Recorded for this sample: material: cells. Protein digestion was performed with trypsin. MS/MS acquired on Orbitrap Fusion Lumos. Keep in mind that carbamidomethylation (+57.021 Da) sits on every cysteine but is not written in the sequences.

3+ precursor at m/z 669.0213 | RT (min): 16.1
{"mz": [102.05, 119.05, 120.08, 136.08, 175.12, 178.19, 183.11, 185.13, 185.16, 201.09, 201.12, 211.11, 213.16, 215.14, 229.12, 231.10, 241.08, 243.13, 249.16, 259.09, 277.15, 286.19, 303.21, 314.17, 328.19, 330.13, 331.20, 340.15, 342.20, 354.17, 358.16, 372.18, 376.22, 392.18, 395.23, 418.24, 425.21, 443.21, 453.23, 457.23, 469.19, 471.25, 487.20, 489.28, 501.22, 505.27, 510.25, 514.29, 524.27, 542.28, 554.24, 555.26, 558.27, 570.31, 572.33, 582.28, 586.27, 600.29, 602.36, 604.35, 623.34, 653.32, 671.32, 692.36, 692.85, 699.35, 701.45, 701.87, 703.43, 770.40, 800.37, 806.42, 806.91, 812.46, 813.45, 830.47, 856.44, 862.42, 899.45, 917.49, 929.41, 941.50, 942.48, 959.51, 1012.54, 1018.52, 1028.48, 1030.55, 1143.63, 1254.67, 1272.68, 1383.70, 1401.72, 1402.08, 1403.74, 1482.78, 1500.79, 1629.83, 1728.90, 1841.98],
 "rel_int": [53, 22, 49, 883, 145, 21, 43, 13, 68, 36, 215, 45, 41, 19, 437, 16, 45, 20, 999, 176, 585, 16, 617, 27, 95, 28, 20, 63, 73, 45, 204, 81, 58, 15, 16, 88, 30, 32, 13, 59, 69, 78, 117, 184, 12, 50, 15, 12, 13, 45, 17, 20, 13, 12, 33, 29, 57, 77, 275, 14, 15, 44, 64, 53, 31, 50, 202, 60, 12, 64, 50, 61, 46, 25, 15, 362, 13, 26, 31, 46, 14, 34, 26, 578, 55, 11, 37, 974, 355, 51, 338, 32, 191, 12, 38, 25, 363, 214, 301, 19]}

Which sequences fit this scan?
YLVEVEELAEEVLADKR
Certainty: near certain
Next best: nothing close

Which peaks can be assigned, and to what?
| m/z | ion |
|---|---|
| 249.16 | a2 |
| 1030.55 | y9 |
| 136.08 | immonium Y |
| 303.21 | y2 |
| 277.15 | b2 |
| 959.51 | y8 |
| 229.12 | int. VE |
| 1500.79 | y13 |
| 830.47 | y7 |
| 1143.63 | y10 |
| 1272.68 | y11 |
| 1728.90 | y15 |
| 602.36 | y5 |
| 201.12 | int. VE-28 |
| 1629.83 | y14 |
| 358.16 | int. EVE |
| 1401.72 | y12 |
| 489.28 | y4 |
| 259.09 | int. EE |
| 175.12 | y1 |
| 487.20 | int. EVEE |
| 328.19 | int. VEV |
| 418.24 | y3 |
| 372.18 | int. EEL |
| 342.20 | int. LVE |
| 185.16 | int. LV-28 |
| 340.15 | int. EVE-18 |
| 806.42 | y14-18^2+ |
| 457.23 | int. VEVE |
| 376.22 | b3 |
| 1012.54 | y9-18 |
| 692.36 | y12-18^2+ |
| 102.05 | immonium E |
| 1254.67 | y11-18 |
| 505.27 | b4 |
| 806.91 | y14-17^2+ |
| 354.17 | int. EEL-18 |
| 241.08 | int. EE-18 |
| 211.11 | int. VE-18 |
| 213.16 | int. LV |
| 941.50 | y8-18 |
| 1383.70 | y12-18 |
| 692.85 | y12-17^2+ |
| 330.13 | int. AEE |
| 314.17 | int. ELA |
| 862.42 | b7 |
| 942.48 | y8-17 |
| 1482.78 | y13-18 |
| 812.46 | y7-18 |
| 243.13 | int. EL |
| 215.14 | int. EL-28 |
| 1841.98 | y16 |
| 231.10 | int. EE-28 |
| 286.19 | y2-17 |
| 813.45 | y7-17 |
| 185.13 | int. LA |
| 856.44 | y15-17^2+ |